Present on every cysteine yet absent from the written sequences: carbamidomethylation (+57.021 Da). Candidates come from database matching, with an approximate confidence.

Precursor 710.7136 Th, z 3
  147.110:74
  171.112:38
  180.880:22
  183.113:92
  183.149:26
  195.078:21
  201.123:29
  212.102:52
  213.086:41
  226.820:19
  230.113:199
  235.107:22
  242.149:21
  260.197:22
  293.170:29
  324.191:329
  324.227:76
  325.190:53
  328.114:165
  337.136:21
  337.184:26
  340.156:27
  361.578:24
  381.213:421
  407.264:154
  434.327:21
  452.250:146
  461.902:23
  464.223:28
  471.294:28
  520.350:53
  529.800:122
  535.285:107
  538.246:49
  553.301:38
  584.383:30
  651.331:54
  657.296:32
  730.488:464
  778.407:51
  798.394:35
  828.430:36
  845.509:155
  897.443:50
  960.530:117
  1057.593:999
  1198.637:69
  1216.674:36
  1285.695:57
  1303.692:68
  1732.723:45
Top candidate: (-17.03)-QVLGATQFSGTPDDPIIFLK, highly likely, 90%
Modifications: cyclisation to pyroglutamate on the N-terminus
Formula: C99H152N22O30
Error: +6.8 ppm
Matched intensity: 83%
Bond coverage: 13 of 19
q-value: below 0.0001
From protein: Glutaminase A (SMACR_02525, A0A8S8ZQD4)
Residues: 369-388
Taxon: Sordaria macrospora
Order not shown by the fragments: Q1-L3, Q7-F8, S9-T11, P15-I16
Matched peaks: y(1) at 147.110 | int(LG) at 171.112 | a(2) at 183.113 | int(TQ-H2O) at 212.102 | int(PD) at 213.086 | int(TQ) at 230.113 | int(FS) at 235.107 | int(LGA) at 242.149 | y(2) at 260.197 | b(3) at 324.191 | int(PII) at 324.227 | int(PDD) at 328.114 | b(4) at 381.213 | y(3) at 407.264 | b(5) at 452.250 | int(PIIF) at 471.294 | y(4) at 520.350 | b(6)-H2O at 535.285 | int(PDDPI) at 538.246 | b(6) at 553.301 | int(PIIFL) at 584.383 | int(PDDPII) at 651.331 | y(6) at 730.488 | b(8) at 828.430 | y(7) at 845.509 | b(9)-H2O at 897.443 | y(8) at 960.530 | y(9) at 1057.593 | y(11)-NH3 at 1198.637

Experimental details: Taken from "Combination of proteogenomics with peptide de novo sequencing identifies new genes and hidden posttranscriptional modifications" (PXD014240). Origin (species): Sordaria macrospora. Digestion of the proteins employed trypsin.